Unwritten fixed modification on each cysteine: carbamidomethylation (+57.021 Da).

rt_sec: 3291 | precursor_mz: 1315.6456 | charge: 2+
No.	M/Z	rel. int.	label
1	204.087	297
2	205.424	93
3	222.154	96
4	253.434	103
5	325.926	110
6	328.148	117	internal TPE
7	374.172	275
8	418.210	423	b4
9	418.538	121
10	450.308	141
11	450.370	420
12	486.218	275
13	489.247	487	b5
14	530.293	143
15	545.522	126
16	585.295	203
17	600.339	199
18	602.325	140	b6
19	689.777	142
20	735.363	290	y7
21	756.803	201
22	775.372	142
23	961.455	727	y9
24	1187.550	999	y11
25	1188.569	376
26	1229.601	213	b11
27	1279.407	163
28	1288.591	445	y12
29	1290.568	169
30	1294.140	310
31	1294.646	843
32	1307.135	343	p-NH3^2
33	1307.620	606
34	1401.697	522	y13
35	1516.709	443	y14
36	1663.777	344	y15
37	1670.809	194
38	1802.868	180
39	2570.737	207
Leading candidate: (+43.01)-GFLGALLDHFDITPEPETSVTGDR, unlikely, 35%

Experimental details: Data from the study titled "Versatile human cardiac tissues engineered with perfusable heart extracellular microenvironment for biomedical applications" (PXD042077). The biological material was derived from Sus scrofa domesticus. Recorded for this sample: material: decellularized heart extracellular matrix hydrogel. Proteins were subjected to digestion with trypsin. Tandem mass spectra were obtained on Q Exactive HF by means of HCD fragmentation.